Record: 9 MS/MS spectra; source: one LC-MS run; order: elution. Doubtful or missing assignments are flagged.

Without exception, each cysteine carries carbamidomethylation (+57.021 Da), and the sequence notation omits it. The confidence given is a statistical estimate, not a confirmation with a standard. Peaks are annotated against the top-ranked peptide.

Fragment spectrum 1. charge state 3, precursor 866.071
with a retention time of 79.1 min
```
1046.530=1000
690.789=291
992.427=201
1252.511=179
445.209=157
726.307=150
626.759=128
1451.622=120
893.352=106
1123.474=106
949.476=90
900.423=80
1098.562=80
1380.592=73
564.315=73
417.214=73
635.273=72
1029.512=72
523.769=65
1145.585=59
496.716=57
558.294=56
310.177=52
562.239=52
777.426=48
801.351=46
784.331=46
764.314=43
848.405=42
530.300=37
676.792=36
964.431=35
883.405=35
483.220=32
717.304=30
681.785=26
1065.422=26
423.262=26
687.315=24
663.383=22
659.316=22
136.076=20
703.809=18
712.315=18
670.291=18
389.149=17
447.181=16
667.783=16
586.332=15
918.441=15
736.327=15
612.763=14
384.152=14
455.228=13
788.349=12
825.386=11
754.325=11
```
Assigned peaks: {"y5": 564.315, "y6": 663.383, "y7": 777.426, "y9": 949.476, "y10": 1046.530, "y10^2": 523.769, "b6": 764.314, "b7": 893.352, "b7^2": 447.181, "b8": 992.427, "b8^2": 496.716, "b9": 1123.474, "b9^2": 562.239, "b10": 1252.511, "b10^2": 626.759, "b11^2": 690.789, "b12^2": 726.307, "y10-NH3": 1029.512, "b11-H2O^2": 681.785, "b12-H2O^2": 717.304, "a8": 964.431, "internal PGDN": 384.152, "internal MEQ": 389.149, "internal PGDNV": 483.220}
Proposed sequence: [Carbamyl]-SVEMHHEVMEQAVPGDNVGFNVK (fairly confident)
Bonds covered: 12 of 22
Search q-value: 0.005
Precursor neutral mass: 2595.191 Da

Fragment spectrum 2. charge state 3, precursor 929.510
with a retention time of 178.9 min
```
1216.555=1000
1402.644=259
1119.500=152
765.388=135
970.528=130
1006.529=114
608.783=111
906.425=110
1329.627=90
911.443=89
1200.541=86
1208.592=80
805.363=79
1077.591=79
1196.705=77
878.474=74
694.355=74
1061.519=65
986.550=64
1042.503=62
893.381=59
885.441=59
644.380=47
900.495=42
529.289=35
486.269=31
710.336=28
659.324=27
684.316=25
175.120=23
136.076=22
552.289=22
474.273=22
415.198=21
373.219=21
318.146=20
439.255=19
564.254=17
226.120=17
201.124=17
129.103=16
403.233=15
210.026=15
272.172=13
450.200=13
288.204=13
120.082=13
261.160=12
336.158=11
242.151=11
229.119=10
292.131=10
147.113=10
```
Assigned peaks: {"y1": 175.120, "y3": 403.233, "y4": 474.273, "y6": 694.355, "y7": 765.388, "y8": 878.474, "y9": 1006.529, "b8": 970.528, "b10": 1196.705, "y4-NH3^2": 229.119, "immonium Y": 136.076}
Proposed sequence: KVILQEQMLLQQQQAQLAGYAVER picked at isotope +1 (fairly confident)
Bonds covered: 9 of 23
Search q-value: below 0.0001
Precursor neutral mass: 2785.508 Da (M+1 peak)

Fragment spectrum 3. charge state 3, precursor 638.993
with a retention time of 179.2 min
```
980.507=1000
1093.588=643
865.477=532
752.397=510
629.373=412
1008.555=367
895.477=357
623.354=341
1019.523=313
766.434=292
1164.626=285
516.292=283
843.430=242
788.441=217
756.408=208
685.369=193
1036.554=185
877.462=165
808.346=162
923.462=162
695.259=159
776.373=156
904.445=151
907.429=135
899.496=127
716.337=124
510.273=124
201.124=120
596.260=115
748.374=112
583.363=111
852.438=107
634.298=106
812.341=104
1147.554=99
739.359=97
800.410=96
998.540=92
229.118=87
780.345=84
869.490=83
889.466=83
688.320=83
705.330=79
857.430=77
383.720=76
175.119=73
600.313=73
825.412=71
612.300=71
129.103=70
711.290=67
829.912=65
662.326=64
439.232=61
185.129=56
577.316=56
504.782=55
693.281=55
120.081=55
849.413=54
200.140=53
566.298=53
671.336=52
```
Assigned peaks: {"y1": 175.119, "y4": 516.292, "y5": 629.373, "y6": 766.434, "y6^2": 383.720, "y7": 895.477, "y8": 1008.555, "y8^2": 504.782, "b6": 695.259, "b7": 808.346, "y7-H2O": 877.462, "y7-H2O^2": 439.232, "a2": 200.140, "a7": 780.345}
Proposed sequence: NLDVDNLVIEHIQVNR + an aluminium ion in place of three protons (+23.958 Da) (site open) (fairly confident)
Precursor neutral mass: 1913.957 Da

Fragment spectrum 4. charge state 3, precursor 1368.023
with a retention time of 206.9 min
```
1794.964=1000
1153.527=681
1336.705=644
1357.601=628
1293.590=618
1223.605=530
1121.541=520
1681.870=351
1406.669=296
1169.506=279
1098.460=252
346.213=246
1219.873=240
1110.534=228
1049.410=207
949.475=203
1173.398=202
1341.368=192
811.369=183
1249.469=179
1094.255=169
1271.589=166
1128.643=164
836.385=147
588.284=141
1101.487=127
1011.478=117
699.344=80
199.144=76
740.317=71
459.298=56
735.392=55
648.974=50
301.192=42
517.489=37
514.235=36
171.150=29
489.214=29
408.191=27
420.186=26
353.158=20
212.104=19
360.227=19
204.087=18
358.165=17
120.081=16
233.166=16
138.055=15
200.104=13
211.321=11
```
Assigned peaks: {"y3": 408.191, "y7": 740.317, "y8": 811.369, "y11": 1098.460, "y12": 1169.506, "y14": 1357.601, "y23^2": 1153.527, "b2": 199.144, "b3": 346.213, "b4": 459.298, "b13^2": 735.392, "b16": 1794.964, "y14-CH4SO": 1293.590, "y28-H2O^2": 1406.669, "a2": 171.150, "internal AQ": 200.104, "internal PN": 212.104, "internal SQH": 353.158, "internal VFL": 360.227, "immonium F": 120.081}
Proposed sequence: VVFLPNYNVSHAQVIIPASDLSQHISTAGTEASGTSNM[Oxidation]K picked at isotope +2 (fairly confident)
Bonds covered: 11 of 38
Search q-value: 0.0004
Precursor neutral mass: 4101.047 Da (M+2 peak)

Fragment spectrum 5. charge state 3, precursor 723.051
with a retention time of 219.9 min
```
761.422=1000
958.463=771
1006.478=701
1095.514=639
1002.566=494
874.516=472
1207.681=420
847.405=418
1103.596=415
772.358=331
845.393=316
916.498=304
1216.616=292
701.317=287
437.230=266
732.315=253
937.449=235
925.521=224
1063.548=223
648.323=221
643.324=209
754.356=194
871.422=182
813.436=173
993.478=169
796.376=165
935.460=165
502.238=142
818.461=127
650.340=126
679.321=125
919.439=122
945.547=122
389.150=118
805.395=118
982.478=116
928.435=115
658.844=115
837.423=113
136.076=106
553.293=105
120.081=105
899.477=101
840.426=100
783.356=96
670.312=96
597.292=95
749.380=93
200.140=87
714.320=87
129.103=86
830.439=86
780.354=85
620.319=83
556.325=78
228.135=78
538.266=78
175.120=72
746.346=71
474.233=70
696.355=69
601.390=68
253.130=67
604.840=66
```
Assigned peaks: {"y5": 601.390, "y7": 874.516, "y8": 945.547, "y9": 1002.566, "y10": 1103.596, "b3": 437.230, "b5": 648.323, "b6": 761.422, "b8": 935.460, "b9": 1063.548, "y1-H2O": 129.103, "b7-H2O": 830.439, "internal CLD": 389.150}
Proposed sequence: IWHPNISSQTGAICLDILK picked at isotope +1 (confident)
Bonds covered: 9 of 18
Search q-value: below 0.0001
Precursor neutral mass: 2166.131 Da (M+1 peak)

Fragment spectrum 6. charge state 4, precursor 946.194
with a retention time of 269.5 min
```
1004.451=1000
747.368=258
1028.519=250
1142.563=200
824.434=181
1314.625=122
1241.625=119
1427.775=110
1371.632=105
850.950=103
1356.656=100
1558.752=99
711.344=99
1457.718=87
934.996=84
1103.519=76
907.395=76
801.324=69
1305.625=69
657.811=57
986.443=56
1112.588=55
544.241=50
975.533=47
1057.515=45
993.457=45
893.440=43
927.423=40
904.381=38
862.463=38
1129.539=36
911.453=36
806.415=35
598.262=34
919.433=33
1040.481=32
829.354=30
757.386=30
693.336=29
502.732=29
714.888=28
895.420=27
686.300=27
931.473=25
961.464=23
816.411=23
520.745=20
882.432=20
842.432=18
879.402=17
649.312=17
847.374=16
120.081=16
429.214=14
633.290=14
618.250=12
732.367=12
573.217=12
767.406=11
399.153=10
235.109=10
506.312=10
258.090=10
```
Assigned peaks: {"y6": 747.368, "y7": 907.395, "y8": 1004.451, "y8^2": 502.732, "y9": 1103.519, "y11": 1305.625, "b5": 598.262, "b6": 711.344, "b7": 824.434, "b8": 911.453, "b10": 1129.539, "b12": 1314.625, "b12^2": 657.811, "b13": 1371.632, "y5-NH3": 633.290, "y8-H2O": 986.443, "b6-H2O": 693.336, "b7-H2O": 806.415, "b8-H2O": 893.440, "b9-H2O": 1040.481, "b9-H2O^2": 520.745, "internal PC": 258.090, "internal PW[Dioxidation]L": 429.214, "internal PW[Dioxidation]LD": 544.241, "internal PCPW[Dioxidation]": 573.217, "internal PCPW[Dioxidation]L": 686.300, "internal PCPW[Dioxidation]LD": 801.324, "immonium F": 120.081}
Proposed sequence: HSEPFLLSM[Oxidation]ANAGPNTNGSQFFITTVPCPW[Dioxidation]LDGK (doubtful)
Precursor neutral mass: 3780.747 Da

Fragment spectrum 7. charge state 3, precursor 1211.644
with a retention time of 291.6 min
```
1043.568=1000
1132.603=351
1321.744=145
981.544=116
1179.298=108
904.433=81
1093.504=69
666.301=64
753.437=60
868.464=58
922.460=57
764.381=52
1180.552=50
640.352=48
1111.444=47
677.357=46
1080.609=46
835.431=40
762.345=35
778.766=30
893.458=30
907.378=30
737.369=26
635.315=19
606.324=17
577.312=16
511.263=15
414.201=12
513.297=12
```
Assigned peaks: {"y6": 640.352, "y7": 753.437, "y8": 868.464, "y9": 981.544, "y10": 1080.609, "y13": 1321.744, "y21^2": 1043.568, "b7": 606.324, "b8": 677.357, "b10": 835.431, "b11": 922.460, "b13": 1132.603, "internal PASAS": 414.201}
Proposed sequence: PPPTAAAASASPLPASASPPIGGEDVGALVIDIGAHTVR picked at isotope +2 (fairly confident)
Bonds covered: 12 of 38
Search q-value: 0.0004
Precursor neutral mass: 3631.910 Da (M+2 peak)

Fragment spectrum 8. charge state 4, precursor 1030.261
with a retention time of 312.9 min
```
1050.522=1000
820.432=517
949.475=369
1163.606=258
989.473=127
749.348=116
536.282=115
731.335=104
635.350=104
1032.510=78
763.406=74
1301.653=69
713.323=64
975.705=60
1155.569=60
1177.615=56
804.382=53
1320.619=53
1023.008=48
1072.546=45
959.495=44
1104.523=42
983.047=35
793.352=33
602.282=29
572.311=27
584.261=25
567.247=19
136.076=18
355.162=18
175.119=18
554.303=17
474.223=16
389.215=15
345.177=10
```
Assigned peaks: {"y1": 175.119, "y3": 389.215, "y4": 536.282, "y5": 635.350, "y6": 763.406, "y7": 820.432, "y8": 949.475, "y9": 1050.522, "y10": 1163.606, "b5": 474.223, "b6": 602.282, "b7": 749.348, "b9": 959.495, "y9-H2O": 1032.510, "b4-H2O": 355.162, "b6-H2O": 584.261, "b7-H2O": 731.335, "internal PILTM[Oxidation]": 572.311, "immonium Y": 136.076}
Proposed sequence: N[Deamidated]GSITQFPILTM[Oxidation]PNDDITHPVPDLTGYITEGQVFVDR (leaning)
Precursor neutral mass: 4117.015 Da

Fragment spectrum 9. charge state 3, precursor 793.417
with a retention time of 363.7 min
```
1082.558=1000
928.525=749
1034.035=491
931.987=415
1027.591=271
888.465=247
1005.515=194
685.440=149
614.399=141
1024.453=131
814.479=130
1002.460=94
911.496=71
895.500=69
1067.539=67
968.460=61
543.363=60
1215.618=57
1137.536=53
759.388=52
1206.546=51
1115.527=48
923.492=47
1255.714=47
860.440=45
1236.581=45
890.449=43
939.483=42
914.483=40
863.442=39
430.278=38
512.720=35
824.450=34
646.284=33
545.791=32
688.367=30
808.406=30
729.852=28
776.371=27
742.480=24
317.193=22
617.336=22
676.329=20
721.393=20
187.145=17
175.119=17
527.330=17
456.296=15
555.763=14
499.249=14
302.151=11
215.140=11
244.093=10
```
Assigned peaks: {"y1": 175.119, "y3": 317.193, "y4": 430.278, "y5": 543.363, "y6": 614.399, "y7": 685.440, "y8": 814.479, "y9": 928.525, "y10": 1027.591, "y17^2": 888.465, "y18^2": 931.987, "y19^2": 1005.515, "y20^2": 1034.035, "y21^2": 1082.558, "b2": 215.140, "y9-NH3": 911.496, "a2": 187.145, "internal EN": 244.093, "internal PGF": 302.151}
Proposed sequence: ITPGFSGAELENLVNEAALLAAR + a sodium ion in place of a proton (+21.982 Da) (site open) (fairly confident)
Precursor neutral mass: 2377.229 Da

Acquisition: Organisms in this study: Homo sapiens and Toxoplasma gondii RH. Conditions of this sample: strain: RH AP2XII-1 mAID / AP2XI-2 mAID; material: infected human foreskin fibroblast cells; genotype: AP2XII-1 and AP2XI-2 conditional double knockdown (auxin-inducible degron); treatment: indole-3-acetic acid (AP2 depletion); time: 48 h; medium: DMEM with 10% fetal bovine serum. Digestion was done with trypsin. Data acquired on Q Exactive HF.